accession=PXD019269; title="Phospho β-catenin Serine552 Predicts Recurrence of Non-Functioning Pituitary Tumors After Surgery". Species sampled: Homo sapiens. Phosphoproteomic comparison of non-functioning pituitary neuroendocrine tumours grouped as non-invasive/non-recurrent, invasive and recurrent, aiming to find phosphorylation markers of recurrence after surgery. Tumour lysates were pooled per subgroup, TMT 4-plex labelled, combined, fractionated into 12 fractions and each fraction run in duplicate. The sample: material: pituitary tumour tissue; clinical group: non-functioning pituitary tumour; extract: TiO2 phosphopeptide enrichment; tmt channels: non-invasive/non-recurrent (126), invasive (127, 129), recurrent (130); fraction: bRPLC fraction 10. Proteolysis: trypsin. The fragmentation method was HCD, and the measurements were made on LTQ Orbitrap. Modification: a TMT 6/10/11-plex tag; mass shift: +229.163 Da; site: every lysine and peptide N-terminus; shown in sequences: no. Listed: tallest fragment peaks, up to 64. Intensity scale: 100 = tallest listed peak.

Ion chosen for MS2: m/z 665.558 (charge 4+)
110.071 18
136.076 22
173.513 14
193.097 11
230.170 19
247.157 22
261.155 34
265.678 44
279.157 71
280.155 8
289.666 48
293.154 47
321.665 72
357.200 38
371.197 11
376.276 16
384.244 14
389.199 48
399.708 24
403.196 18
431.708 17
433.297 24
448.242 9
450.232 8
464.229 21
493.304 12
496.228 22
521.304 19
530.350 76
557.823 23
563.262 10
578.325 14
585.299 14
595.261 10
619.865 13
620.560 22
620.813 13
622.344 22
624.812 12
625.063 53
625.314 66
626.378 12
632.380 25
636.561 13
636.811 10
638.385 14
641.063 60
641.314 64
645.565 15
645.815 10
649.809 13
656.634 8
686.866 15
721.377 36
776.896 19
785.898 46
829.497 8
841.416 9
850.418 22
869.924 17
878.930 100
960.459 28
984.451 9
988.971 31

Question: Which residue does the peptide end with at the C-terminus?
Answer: Lysine (K)

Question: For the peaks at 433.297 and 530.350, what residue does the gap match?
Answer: Delta = 97.053; match: proline (P) (residue mass 97.053).

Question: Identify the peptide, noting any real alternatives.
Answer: M(ox)AHGYGEES(ph)EEERGLEPGK
Estimated confidence: 0.99

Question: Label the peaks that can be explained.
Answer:
376.276	y1
433.297	y2
530.350	y3
265.678	y3^2
829.497	y6
493.304	y7^2
557.823	y8^2
622.344	y9^2
686.866	y10^2
448.242	b2
585.299	b3
293.154	b3^2
321.665	b4^2
403.196	b5^2
431.708	b6^2
496.228	b7^2
721.377	y11-H3PO4^2
785.898	y12-H3PO4^2
850.418	y13-H3PO4^2
878.930	y14-H3PO4^2
960.459	y15-H3PO4^2
988.971	y16-H3PO4^2
384.244	b2-CH4SO
521.304	b3-CH4SO
578.325	b4-CH4SO
595.261	b9-H3PO4^2
641.063	precursor-H3PO4^4
110.071	Imm-H
136.076	Imm-Y
230.170	whole tag
641.314	precursor-H3PO4^4 iso1

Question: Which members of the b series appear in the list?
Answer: b2, b3, b4, b5, b6 and b7.